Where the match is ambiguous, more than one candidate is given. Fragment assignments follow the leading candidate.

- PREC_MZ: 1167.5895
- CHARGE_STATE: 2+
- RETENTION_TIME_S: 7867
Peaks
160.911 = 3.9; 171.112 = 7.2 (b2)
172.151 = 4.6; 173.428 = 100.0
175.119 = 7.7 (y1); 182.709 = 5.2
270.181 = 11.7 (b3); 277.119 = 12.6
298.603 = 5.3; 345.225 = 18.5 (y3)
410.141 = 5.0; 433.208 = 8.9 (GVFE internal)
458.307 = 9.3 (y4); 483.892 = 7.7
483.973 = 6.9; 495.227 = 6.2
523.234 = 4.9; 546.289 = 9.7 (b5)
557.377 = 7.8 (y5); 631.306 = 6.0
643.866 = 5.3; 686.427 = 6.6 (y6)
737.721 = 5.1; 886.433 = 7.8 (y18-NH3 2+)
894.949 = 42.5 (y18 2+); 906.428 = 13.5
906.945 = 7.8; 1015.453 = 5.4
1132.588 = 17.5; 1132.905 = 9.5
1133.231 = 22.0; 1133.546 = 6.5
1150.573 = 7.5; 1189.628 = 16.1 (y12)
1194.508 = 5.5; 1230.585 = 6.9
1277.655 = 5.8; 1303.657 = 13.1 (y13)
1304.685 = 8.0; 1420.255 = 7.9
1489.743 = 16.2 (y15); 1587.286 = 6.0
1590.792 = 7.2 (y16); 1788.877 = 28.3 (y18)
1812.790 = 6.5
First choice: IGVFEPTTGENGGGGFQEVLGIR
Match probability: 0.99
Mods: none | Formula: C103H160N28O34 | Monoisotopic mass: 2333.1652 Da | Mass error: -0.3 ppm | Share of listed intensity explained: 41% | Bonds covered: 12 of 22 | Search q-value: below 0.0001 | Observed mass: 2333.164 Da

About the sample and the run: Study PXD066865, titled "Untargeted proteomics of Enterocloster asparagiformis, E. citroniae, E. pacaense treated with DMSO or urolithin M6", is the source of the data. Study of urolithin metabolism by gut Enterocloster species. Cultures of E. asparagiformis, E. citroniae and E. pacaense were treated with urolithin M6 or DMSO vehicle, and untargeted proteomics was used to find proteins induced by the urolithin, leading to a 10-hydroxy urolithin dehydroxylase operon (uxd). Sample conditions: material: cell lysate; treatment: vehicle (DMSO); time: 4 h. The peptides result from digestion with trypsin. Instrument: Orbitrap Fusion.